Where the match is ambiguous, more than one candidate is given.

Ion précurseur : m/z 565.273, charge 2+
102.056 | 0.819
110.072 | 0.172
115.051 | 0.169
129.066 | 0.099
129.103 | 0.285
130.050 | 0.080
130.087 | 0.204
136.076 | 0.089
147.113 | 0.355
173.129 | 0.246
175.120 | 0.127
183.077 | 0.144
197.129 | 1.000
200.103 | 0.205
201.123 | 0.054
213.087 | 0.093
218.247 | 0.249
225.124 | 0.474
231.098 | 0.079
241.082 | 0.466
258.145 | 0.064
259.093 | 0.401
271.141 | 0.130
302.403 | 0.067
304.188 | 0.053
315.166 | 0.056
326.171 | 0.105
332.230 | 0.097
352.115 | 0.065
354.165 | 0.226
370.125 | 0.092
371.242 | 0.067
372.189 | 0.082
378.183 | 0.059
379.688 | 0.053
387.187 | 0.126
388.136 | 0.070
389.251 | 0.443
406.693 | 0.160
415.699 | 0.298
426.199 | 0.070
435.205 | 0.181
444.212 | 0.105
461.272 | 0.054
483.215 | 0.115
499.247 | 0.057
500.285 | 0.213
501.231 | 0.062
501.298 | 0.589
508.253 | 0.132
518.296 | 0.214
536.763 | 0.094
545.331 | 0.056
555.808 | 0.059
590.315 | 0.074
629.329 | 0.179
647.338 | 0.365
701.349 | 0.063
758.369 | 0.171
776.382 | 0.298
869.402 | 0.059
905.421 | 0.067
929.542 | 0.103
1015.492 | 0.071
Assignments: E immonium at 102.056 | y1-H2O at 129.103 | y1-NH3 at 130.087 | y1 at 147.113 | a2 at 197.129 | b2 at 225.124 | internal EE-CO at 231.098 | internal EE-H2O at 241.082 | internal EE at 259.093 | y4-H2O(2+) at 315.166 | a3 at 326.171 | b3 at 354.165 | internal EEE-H2O at 370.125 | y2-H2O at 371.242 | internal EK(gg) at 372.189 | y5-H2O(2+) at 379.688 | internal EEE at 388.136 | y2 at 389.251 | y6-H2O(2+) at 444.212 | b4 at 483.215 | y3-H2O at 500.285 | internal EEK(gg) at 501.231 | y3 at 518.296 | y4-H2O at 629.329 | y4 at 647.338 | y5-H2O at 758.369 | y5 at 776.382 | y6 at 905.421
Sequence: (pyro)-QLEEEEK(gg)K - secure, 99%
Modified residues: cyclisation to pyroglutamate on the N-terminus and a diglycine remnant of ubiquitin on K7; Calculated mass: 1128.5299 Da; Share of listed intensity explained: 61%; Cleavages seen: 6 of 7; Protein: M-phase phosphoprotein 6 (MPHOSPH6, Q99547)

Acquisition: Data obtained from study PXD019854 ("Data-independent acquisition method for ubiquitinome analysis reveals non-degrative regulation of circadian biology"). The sample comes from Homo sapiens. Recorded for this sample: strain: U2OS; material: cells; treatment: MG132 (proteasome inhibitor); dose: 10 µM; time: 4 h; medium: DMEM with 10% fetal bovine serum; extract: diGly (K-ε-GG) antibody enrichment; fraction: pool P2. The digest was prepared with trypsin. Measured on Q Exactive (HCD).